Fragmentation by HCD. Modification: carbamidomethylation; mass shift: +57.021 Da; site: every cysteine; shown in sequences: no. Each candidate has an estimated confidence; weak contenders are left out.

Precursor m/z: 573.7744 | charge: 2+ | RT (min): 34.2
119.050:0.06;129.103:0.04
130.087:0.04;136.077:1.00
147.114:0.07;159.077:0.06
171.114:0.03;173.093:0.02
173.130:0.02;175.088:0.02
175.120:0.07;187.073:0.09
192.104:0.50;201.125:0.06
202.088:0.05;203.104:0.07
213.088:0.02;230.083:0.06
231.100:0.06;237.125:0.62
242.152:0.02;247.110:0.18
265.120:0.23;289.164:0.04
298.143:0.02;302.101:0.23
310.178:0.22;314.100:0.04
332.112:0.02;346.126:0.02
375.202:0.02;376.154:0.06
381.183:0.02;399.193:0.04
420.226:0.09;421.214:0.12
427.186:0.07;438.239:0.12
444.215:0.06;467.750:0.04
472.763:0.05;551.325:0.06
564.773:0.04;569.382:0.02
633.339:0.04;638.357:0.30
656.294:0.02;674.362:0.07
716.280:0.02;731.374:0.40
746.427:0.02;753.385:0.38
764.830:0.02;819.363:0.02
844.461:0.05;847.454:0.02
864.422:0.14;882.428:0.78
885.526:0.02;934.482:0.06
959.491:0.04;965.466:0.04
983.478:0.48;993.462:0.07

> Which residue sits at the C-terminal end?
Lysine (K)

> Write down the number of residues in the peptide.
Residues: 9.

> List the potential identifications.
1. YTEDSLQYK: 99%

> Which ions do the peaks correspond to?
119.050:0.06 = unassigned;129.103:0.04 = y1-H2O
130.087:0.04 = y1-NH3;136.077:1.00 = imm(Y)
147.114:0.07 = y1;159.077:0.06 = unassigned
171.114:0.03 = unassigned;173.093:0.02 = unassigned
173.130:0.02 = internal SL-CO;175.088:0.02 = unassigned
175.120:0.07 = unassigned;187.073:0.09 = unassigned
192.104:0.50 = unassigned;201.125:0.06 = internal SL
202.088:0.05 = unassigned;203.104:0.07 = internal TE-CO
213.088:0.02 = internal TE-H2O;230.083:0.06 = unassigned
231.100:0.06 = internal TE;237.125:0.62 = a2
242.152:0.02 = internal LQ;247.110:0.18 = b2-H2O
265.120:0.23 = b2;289.164:0.04 = unassigned
298.143:0.02 = unassigned;302.101:0.23 = unassigned
310.178:0.22 = y2;314.100:0.04 = internal EDS-H2O
332.112:0.02 = internal EDS;346.126:0.02 = internal TED
375.202:0.02 = unassigned;376.154:0.06 = b3-H2O
381.183:0.02 = unassigned;399.193:0.04 = unassigned
420.226:0.09 = y3-H2O;421.214:0.12 = y3-NH3
427.186:0.07 = unassigned;438.239:0.12 = y3
444.215:0.06 = internal DSLQ;467.750:0.04 = unassigned
472.763:0.05 = unassigned;551.325:0.06 = y4
564.773:0.04 = precursor-H2O²⁺;569.382:0.02 = unassigned
633.339:0.04 = unassigned;638.357:0.30 = y5
656.294:0.02 = unassigned;674.362:0.07 = unassigned
716.280:0.02 = unassigned;731.374:0.40 = unassigned
746.427:0.02 = unassigned;753.385:0.38 = y6
764.830:0.02 = unassigned;819.363:0.02 = b7-H2O
844.461:0.05 = unassigned;847.454:0.02 = unassigned
864.422:0.14 = y7-H2O;882.428:0.78 = y7
885.526:0.02 = unassigned;934.482:0.06 = unassigned
959.491:0.04 = unassigned;965.466:0.04 = y8-H2O
983.478:0.48 = y8;993.462:0.07 = unassigned
Probably co-isolated: DADIGVAEAER/2 at m/z 573.28, with 175.120: y1 | 187.073: b2 | 302.101: b3 | 375.202: y3 | 731.374: y7 | 844.461: y8 | 959.491: y9